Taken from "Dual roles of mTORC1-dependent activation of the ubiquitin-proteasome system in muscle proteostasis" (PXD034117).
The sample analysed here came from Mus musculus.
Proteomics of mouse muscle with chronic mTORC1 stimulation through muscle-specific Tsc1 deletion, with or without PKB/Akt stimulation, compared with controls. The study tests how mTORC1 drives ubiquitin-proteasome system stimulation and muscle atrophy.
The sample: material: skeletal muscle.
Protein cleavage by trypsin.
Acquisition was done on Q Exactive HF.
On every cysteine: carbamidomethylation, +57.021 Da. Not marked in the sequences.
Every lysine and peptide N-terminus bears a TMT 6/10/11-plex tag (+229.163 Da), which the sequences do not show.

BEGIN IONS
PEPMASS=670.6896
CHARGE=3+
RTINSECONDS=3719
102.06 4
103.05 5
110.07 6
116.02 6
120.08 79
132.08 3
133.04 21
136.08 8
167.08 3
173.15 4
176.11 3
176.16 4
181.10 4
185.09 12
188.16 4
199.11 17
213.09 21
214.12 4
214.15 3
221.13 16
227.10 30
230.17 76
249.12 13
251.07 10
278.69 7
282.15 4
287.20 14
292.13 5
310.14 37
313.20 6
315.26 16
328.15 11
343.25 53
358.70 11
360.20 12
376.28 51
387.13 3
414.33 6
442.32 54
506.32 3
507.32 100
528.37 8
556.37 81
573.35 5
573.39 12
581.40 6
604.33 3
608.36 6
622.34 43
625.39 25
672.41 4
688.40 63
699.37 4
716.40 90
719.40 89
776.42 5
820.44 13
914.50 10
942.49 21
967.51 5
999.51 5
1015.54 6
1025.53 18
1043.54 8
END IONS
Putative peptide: LVNCPETFTPDMK
Confidence in the match: very high, 99%
Modified residues: only the fixed ones
Monoisotopic mass: 2009.0368 Da
Mass error: +5.1 ppm
Neutral mass: 2009.047 Da
Order taken from the database: P5-E6
What each peak is: imm(E) (102.06), imm(F) (120.08), imm(C(cam)) (133.04), internal-TP-H2O (181.10), internal-PD-CO (185.09), internal-TP (199.11), internal-PD (213.09), internal-VN (214.12), internal-TF-CO (221.13), internal-PE (227.10), cleaved tag (230.17), internal-TF (249.12), internal-PET-H2O (310.14), a1 (315.26), internal-PET (328.15), b1 (343.25), y4²⁺ (360.20), y1 (376.28), internal-CPE (387.13), a2 (414.33), b2 (442.32), y2 (507.32), a3 (528.37), b3 (556.37), y3-H2O (604.33), y3 (622.34), a4 (688.40), b4-NH3 (699.37), b4 (716.40), y4 (719.40), y5 (820.44), a6 (914.50), b6 (942.49), y6 (967.51), a7 (1015.54), b7-H2O (1025.53), b7 (1043.54)